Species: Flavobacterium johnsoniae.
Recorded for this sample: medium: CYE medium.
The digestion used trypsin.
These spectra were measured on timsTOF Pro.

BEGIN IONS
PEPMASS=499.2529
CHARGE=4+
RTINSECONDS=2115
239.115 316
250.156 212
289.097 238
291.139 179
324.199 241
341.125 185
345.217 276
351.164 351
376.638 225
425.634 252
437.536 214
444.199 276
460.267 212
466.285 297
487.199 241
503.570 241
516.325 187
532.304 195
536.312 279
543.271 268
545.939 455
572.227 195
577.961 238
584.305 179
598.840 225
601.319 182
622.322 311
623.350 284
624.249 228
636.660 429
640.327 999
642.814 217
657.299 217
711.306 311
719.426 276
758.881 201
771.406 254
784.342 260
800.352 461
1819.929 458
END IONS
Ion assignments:
ion	m/z
y3 +C[Carbamidomethyl]HK	444.199
y4 +V	543.271
y5 +P	640.327
y6 +C[Carbamidomethyl]	800.352
y10^2	642.814
y13^3 +THI	545.939
y15 +AL	1819.929
y12-H2O^2	758.881
Putative IDs:
1. SSALTHILKNEC[Carbamidomethyl]PVC[Carbamidomethyl]HK: 90%
PTMs: carbamidomethylation on C12 and carbamidomethylation on C15
Elemental formula: C84H140N26O26S2
Precursor error: -2.4 ppm
Explained intensity: 30%
Cleavages seen: 7 of 16
Protein: DUF983 domain-containing protein (SAMN05444388_101178, A0A1M6RKD0)
Precursor neutral mass: 1992.982 Da
Order not fixed by the main ion series: A3-L4, T5-I7, L8-E11, C15-K17